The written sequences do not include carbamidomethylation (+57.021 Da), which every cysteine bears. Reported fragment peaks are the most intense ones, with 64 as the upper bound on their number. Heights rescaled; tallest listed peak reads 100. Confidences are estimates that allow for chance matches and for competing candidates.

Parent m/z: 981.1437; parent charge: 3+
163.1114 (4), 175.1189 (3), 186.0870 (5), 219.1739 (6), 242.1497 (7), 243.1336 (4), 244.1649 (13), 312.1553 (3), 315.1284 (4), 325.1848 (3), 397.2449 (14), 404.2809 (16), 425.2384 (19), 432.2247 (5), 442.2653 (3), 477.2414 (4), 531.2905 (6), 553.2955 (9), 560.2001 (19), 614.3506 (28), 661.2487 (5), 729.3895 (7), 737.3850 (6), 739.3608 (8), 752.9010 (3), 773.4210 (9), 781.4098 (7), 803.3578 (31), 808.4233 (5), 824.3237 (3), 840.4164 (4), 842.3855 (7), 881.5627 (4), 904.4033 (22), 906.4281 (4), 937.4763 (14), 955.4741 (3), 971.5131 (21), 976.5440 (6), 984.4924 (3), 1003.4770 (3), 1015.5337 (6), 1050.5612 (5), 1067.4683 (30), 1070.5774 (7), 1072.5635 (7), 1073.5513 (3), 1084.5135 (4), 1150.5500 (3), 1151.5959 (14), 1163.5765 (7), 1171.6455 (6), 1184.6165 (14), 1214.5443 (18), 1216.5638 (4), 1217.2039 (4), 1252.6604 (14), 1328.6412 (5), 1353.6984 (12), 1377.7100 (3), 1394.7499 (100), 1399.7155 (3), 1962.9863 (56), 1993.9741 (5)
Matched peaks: y2 at 244.1649, internal EGQ at 315.1284, b4 at 432.2247, b5 at 531.2905, internal PEM(+15.99)AD at 560.2001, y7-CH4SO at 739.3608, b7 at 773.4210, y7 at 803.3578, y8 at 904.4033, y9-CH4SO at 1003.4770, b9 at 1015.5337, y9 at 1067.4683, b10 at 1072.5635, b11 at 1171.6455, y10 at 1214.5443
Candidate: VFQGVLELEGVEGQELFYTPEM(+15.99)ADPK
Assignment confidence: 90%
PTMs: oxidation on M22
Molecular formula: C133H201N29O44S
Backbone bonds with an ion: 11 of 25
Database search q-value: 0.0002
Protein: Agrin (AGRN, O00468)
Precursor neutral mass: 2940.409 Da

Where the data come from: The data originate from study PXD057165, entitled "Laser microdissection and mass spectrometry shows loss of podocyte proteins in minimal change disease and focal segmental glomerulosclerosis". Sample organism: Homo sapiens. The sample: material: kidney glomeruli (laser-microdissected, FFPE biopsy); clinical group: primary focal segmental glomerulosclerosis. Proteolysis was carried out with trypsin. These spectra were measured on Q Exactive.